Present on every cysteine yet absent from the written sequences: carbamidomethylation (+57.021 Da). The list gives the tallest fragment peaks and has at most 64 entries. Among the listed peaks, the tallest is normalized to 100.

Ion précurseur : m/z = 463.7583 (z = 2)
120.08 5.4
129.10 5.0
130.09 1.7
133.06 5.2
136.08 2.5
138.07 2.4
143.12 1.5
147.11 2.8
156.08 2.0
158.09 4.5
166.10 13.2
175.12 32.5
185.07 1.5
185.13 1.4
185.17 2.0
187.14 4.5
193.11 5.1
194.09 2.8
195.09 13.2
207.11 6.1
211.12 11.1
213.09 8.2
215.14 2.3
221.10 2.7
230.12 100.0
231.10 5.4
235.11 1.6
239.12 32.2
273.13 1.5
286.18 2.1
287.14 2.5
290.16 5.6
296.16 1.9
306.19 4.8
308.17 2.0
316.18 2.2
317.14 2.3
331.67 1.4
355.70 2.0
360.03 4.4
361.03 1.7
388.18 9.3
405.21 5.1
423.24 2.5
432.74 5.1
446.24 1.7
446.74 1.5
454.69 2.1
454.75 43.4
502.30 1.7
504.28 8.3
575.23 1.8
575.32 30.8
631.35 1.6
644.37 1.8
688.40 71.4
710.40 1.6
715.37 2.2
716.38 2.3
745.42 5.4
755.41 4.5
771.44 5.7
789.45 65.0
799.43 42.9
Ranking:
  HTLAVTER (0.99)
Chemical formula: C39H67N13O13 | Theoretical neutral mass: 925.4981 Da | Error: +4.2 ppm | Explained intensity: 56% | Cleavages seen: 6 of 7 | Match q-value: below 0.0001 | Species: Arabidopsis thaliana | Precursor neutral mass: 925.502 Da | Residues the ladder does not order: T6-E7
Fragment assignments: 175.12 y_1; 405.21 y_3; 504.28 y_4; 575.32 y_5; 688.40 y_6; 789.45 y_7; 239.12 b_2; 423.24 b_4; 158.09 y_1-NH3; 287.14 y_2-NH3; 388.18 y_3-NH3; 771.44 y_7-H2O; 221.10 b_2-H2O; 211.12 a_2; 454.75 precursor-H2O²⁺; 185.13 internal LA; 187.14 internal TL-CO; 213.09 internal TE-H2O; 215.14 internal TL; 231.10 internal TE; 286.18 internal TLA

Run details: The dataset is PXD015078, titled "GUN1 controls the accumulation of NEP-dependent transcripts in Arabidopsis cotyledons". The biological material was derived from Arabidopsis thaliana. Experimental condition: strain: Col-0; genotype: wild type; material: seedlings (cotyledons); treatment: none (no lincomycin); time: 6 days after sowing; extract: soluble protein fraction. Proteins were digested with trypsin. The spectra were recorded on Q Exactive.